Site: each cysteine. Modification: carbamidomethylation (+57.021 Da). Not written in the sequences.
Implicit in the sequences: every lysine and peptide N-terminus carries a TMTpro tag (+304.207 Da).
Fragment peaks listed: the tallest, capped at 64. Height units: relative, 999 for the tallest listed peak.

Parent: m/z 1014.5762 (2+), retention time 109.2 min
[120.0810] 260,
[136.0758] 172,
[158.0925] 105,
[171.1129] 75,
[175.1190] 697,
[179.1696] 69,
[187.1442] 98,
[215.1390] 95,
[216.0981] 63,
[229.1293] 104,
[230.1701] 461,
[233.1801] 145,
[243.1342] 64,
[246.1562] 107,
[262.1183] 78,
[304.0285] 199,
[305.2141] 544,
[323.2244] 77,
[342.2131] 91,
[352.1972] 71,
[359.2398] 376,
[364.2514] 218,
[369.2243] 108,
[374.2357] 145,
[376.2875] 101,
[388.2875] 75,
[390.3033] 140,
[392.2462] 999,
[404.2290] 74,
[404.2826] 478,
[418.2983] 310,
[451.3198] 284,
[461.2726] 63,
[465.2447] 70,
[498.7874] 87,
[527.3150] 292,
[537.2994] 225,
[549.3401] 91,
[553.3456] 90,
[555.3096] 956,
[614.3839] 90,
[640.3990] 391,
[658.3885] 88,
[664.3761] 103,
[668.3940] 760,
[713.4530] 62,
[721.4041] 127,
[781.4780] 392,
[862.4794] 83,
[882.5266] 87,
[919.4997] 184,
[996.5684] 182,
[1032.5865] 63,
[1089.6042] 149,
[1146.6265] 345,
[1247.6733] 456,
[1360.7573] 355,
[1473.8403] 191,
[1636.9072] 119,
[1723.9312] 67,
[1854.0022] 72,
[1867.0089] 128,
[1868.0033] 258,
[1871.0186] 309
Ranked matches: {"SYIITGGLGGFGLELAR": "near certain, 99%"}
Mods: only the fixed ones
Elemental formula: C87[13C]7H151N21[15N]2O26
Mass error: +0.1 ppm
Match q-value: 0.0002
Protein: Fatty acid synthase (Fasn, P12785)
Species: Rattus norvegicus
Neutral mass: 2027.138 Da
Peak identities:
immonium F: 120.0810
immonium Y: 136.0758
y1-NH3: 158.0925
int(GL): 171.1129
y1: 175.1190
int(IT-CO): 187.1442
int(IT): 215.1390
int(TGG): 216.0981
y2-NH3: 229.1293
int(LE): 243.1342
y2: 246.1562
int(GGF): 262.1183
cleaved tag: 305.2141
y3-NH3: 342.2131
y3: 359.2398
a1: 364.2514
b1: 392.2462
a2: 527.3150
b2-H2O: 537.2994
b2: 555.3096
a3: 640.3990
y6: 658.3885
b3: 668.3940
b4: 781.4780
y8: 862.4794
b5: 882.5266
y9: 919.4997
b7: 996.5684
y10: 1032.5865
y11: 1089.6042
y12: 1146.6265
y13: 1247.6733
y14: 1360.7573
y15: 1473.8403
y16: 1636.9072

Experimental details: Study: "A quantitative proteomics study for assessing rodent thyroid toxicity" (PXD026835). Source species: Rattus norvegicus. Conditions of this sample: strain: Wistar (RjHan:WI), male; material: liver; fraction: 1. Proteins were subjected to digestion with trypsin. Fragmentation by HCD; spectra measured on Q Exactive HF.